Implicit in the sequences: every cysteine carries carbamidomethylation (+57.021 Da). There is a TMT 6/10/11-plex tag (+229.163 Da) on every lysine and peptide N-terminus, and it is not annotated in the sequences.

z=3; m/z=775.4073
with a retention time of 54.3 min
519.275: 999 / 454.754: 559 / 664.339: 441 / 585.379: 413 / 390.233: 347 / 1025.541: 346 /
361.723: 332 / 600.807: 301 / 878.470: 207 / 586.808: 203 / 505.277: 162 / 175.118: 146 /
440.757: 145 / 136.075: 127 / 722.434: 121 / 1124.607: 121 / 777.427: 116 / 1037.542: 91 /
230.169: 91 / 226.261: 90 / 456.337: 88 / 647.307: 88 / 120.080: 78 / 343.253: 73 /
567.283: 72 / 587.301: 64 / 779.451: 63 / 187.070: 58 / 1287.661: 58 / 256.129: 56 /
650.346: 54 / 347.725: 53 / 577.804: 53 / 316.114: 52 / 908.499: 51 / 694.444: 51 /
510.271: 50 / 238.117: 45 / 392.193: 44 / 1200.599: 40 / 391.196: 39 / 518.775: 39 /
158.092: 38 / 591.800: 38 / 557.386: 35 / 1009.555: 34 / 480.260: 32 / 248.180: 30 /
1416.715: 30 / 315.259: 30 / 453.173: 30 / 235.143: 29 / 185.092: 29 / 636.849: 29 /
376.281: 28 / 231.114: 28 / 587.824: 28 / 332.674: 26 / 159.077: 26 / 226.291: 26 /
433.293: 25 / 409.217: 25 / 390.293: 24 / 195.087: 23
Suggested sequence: LLEHGEEYVFTLPSAYAR (prob. 0.99)
Precursor mass error: -2.2 ppm; Share of listed intensity explained: 84%; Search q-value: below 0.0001; Protein: Oxysterol-binding protein-related protein 10 (OSBPL10, Q9BXB5)
Interpreted peaks: 519.275 b7++, 454.754 b6++, 664.339 y6, 585.379 b3, 390.233 b5++, 1025.541 y9, 361.723 b4++, 600.807 b8++, 878.470 y8, 175.118 y1, 136.075 immonium Y, 722.434 b4, 1124.607 y10, 777.427 y7, 1037.542 b7, 230.169 cleaved tag, 456.337 b2, 647.307 y6-NH3, 120.080 immonium F, 343.253 b1, 567.283 y5, 779.451 b5, 187.070 internal GE, 1287.661 y11, 256.129 internal PSA, 650.346 b9++, 316.114 internal GEE, 908.499 b6, 694.444 a4, 510.271 b7-H2O++, 238.117 internal PSA-H2O, 392.193 y3-NH3, 1200.599 b8, 158.092 y1-NH3, 591.800 b8-H2O++, 557.386 a3, 480.260 y4, 1416.715 y12, 315.259 a1, 453.173 internal EHGE, 185.092 internal PS, 332.674 y6++, 159.077 internal SA, 409.217 y3, 195.087 internal HG

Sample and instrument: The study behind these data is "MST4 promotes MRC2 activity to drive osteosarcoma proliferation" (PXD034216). Sample origin: Homo sapiens. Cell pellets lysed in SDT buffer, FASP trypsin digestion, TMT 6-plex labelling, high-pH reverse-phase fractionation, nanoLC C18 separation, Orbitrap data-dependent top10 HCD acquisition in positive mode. The sample: strain: SaOS-2; material: osteosarcoma cells; tmt mix: MST4 overexpression and empty vector control, three replicates each. Proteolysis: trypsin. MS2 spectra: HCD, acquired on Orbitrap Fusion.